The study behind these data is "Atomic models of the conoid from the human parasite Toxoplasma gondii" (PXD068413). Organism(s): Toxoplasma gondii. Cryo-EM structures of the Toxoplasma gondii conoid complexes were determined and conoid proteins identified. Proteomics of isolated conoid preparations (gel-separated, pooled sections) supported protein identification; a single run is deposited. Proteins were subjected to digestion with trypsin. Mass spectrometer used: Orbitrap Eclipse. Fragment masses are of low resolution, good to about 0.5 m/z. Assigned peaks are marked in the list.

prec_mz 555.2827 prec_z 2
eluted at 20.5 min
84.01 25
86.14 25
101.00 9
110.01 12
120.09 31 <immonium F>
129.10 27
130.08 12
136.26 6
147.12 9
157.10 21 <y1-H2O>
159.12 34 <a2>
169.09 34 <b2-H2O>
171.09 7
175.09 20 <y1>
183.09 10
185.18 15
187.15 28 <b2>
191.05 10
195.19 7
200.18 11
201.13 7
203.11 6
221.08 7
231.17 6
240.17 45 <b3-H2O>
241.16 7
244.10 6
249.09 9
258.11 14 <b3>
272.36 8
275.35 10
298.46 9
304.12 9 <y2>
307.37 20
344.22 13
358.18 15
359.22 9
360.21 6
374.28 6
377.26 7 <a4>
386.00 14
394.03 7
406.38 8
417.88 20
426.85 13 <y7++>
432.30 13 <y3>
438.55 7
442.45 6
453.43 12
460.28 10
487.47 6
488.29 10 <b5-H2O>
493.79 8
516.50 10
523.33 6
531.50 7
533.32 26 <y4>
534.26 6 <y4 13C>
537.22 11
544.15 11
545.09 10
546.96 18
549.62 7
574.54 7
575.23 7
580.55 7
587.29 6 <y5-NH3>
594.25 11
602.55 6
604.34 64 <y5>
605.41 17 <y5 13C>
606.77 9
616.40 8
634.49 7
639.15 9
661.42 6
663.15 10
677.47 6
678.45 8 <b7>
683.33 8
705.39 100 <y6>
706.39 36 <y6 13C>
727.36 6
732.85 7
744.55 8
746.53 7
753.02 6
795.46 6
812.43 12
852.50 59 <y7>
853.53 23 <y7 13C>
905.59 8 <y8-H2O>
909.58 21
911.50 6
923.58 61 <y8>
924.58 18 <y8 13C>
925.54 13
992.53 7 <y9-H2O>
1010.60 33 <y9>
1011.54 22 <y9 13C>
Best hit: VSAFTATQER, probability 99%
Mods: none
Share of listed intensity explained: 52%
Protein's organism: Toxoplasma gondii
Order not fixed by the main ion series: none